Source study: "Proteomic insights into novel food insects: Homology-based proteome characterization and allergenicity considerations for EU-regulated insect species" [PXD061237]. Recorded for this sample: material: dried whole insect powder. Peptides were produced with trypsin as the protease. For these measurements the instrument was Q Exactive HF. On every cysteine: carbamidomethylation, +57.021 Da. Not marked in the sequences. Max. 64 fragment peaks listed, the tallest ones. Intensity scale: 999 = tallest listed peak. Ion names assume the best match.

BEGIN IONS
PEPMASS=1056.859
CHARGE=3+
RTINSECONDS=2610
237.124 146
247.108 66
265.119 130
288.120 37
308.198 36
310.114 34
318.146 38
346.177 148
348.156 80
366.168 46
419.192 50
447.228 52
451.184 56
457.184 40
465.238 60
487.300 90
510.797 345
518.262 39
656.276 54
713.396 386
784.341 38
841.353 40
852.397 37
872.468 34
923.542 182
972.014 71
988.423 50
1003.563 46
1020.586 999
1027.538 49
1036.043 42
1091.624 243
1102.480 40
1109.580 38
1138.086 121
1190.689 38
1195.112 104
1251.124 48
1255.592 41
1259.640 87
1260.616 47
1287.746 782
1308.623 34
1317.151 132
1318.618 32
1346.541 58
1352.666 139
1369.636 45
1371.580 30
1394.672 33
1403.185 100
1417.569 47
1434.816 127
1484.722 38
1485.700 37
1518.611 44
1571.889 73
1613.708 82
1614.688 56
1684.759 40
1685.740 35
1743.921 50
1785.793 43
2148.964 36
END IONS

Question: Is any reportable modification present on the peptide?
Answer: No modification to report.

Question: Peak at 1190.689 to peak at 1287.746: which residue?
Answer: Measured gap 97.057 versus residue mass 97.053: a match to proline (P).

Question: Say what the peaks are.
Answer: y(9) at 1020.586; y(12) at 1287.746; y(6) at 713.396; y(9)^2+ at 510.797; y(10) at 1091.624; y(8) at 923.542; b(3)-18 at 346.177; internal TY-28 at 237.124; y(25)^2+ at 1352.666; y(24)^2+ at 1317.151; internal TY at 265.119; y(13) at 1434.816; y(21)^2+ at 1138.086; y(22)^2+ at 1195.112; y(26)^2+ at 1403.185; y(4) at 487.300; y(23)^2+ at 1259.640; internal TYT-18 at 348.156; y(14) at 1571.889; y(18)^2+ at 972.014; internal TY-18 at 247.108; b(4) at 465.238; internal YTAD at 451.184; b(4)-18 at 447.228; y(16) at 1743.921; y(19)-17^2+ at 1027.538; y(23)-17^2+ at 1251.124; y(9)-17 at 1003.563; internal TYT at 366.168; y(19)^2+ at 1036.043; internal GDHF at 457.184; b(5)-18 at 518.262; y(20)^2+ at 1109.580; y(11) at 1190.689; y(27)^2+ at 1484.722; internal TAD at 288.120; internal PPI at 308.198; b(20) at 2148.964; internal GDH at 310.114; y(16)^2+ at 872.468; y(24)-17^2+ at 1308.623; y(26)-17^2+ at 1394.672

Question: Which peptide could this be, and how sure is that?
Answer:
1. VTYTADENGFQAQGDHFPVAPPIPEAIQR (prob. 99%)

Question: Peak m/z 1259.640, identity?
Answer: m/z 1259.640 is labelled y(23)^2+, which refers to the last 23 residues (ENGFQAQGDHFPVAPPIPEAIQR), charge 2+.